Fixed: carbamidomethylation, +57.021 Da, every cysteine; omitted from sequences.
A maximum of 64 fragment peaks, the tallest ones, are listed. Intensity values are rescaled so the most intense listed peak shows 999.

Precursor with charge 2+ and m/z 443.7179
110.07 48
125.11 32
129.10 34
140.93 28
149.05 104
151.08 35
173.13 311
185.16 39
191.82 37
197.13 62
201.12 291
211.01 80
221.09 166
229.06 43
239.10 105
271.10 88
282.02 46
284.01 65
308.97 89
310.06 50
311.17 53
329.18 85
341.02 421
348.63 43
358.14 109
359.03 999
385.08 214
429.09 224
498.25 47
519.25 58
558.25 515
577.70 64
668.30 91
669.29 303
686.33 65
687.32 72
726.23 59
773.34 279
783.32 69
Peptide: LSQLSSHD, probability 0.99
Modifications: none
Elemental formula: C36H59N11O15
Monoisotopic mass: 885.4192 Da
Error: +2.3 ppm
Explained intensity: 39%
Protein match: F-box only protein 3 (FBXO3, Q9UK99)
Species: Homo sapiens
Measured neutral mass: 885.421 Da
Ion assignments: 558.25 y5, 173.13 a2, 669.29 y6-NH3, 201.12 b2, 773.34 y7, 358.14 y3, 668.30 y6-H2O, 271.10 y2, 329.18 b3, 311.17 b3-H2O, 110.07 Imm-H

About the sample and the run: Derived from Homo sapiens. Fragmented using HCD.